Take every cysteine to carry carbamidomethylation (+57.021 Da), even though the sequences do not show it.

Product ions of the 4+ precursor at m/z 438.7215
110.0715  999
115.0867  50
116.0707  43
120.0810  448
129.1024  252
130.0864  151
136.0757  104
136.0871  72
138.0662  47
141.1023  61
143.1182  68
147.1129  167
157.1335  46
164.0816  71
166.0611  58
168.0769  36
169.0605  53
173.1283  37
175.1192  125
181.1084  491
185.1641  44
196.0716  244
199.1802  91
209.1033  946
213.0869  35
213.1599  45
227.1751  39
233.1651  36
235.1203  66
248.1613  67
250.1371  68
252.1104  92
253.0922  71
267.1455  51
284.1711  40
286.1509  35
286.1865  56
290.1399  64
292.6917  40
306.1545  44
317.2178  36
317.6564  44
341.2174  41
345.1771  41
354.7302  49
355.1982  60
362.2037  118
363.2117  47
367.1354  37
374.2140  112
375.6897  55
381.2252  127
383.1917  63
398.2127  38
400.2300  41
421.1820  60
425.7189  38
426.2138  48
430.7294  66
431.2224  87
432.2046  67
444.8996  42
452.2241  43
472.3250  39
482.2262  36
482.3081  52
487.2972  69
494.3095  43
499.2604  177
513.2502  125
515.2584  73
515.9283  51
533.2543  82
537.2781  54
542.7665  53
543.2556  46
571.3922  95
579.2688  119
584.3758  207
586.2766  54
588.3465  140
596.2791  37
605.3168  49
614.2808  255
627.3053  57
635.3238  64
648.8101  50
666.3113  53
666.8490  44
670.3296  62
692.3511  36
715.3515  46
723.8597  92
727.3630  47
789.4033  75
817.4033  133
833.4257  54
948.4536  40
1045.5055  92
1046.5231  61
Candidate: HAPN(deam)GRPFFIDHNTK - 0.99
Modified residues: deamidation on N4; Molecular formula: C79H114N24O22; Theoretical neutral mass: 1750.8540 Da; Protein match: E3 ubiquitin-protein ligase NEDD4 (NEDD4, P46934); Position in protein: 850-864; Observed mass: 1750.857 Da
Fragment ions: y1 147.11; y2 248.16; y3 362.20; y4 499.26; y4++ 250.14; y5 614.28; y6 727.36; y12++ 723.86; y13+++ 515.26; b2 209.10; b3 306.15; b4 421.18; b6++ 317.66; b9++ 513.25; b11++ 627.31; y1-H2O 129.10; y1-NH3 130.09; y2-NH3++ 116.07; y3-NH3 345.18; y5-H2O 596.28; y12-NH3++ 715.35; a2 181.11; int PN(deam) 213.09; int HN 252.11; int DH 253.09; int DHN 367.14; int PN(deam)GRPF 670.33; imm(H) 110.07; imm(F) 120.08

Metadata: The specimen is from Homo sapiens. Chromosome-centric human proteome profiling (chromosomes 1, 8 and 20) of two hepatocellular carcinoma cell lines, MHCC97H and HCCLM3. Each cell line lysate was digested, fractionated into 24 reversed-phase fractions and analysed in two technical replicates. Sample conditions: run type: fraction series; strain: MHCC97H; material: cells; health: hepatocellular carcinoma; method: Q Exactive, data-dependent LC-MS/MS. Fragmentation method: HCD.